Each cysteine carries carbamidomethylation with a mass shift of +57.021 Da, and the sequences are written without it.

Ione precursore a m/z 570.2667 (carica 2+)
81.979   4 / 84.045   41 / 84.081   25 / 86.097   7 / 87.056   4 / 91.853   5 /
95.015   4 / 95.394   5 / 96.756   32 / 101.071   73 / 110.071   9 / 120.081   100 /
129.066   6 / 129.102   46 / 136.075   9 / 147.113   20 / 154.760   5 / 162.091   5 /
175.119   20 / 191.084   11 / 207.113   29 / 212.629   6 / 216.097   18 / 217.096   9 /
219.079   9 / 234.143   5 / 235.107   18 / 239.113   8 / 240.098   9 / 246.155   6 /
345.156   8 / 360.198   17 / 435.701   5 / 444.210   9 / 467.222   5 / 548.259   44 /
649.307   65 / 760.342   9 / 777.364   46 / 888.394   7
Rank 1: FSQQTGMNAR [0.99]
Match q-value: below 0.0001
Annotated peaks: {"175.12": "y1+", "246.16": "y2+", "360.20": "y3+", "548.26": "y5+", "777.36": "y7+", "235.11": "b2+", "760.34": "y7-NH3+", "888.39": "y8-NH3+", "444.21": "y8-H2O++", "217.10": "b2-H2O+", "345.16": "b3-H2O+", "207.11": "a2+", "216.10": "internal-SQ", "84.05": "imm Q-NH3", "87.06": "imm N", "101.07": "imm Q", "120.08": "imm F"}

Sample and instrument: The sample under study is from Trichoplax sp. H2. Experimental condition: material: whole animals. The protease used was trypsin. MS2 spectra: HCD, acquired on Q Exactive.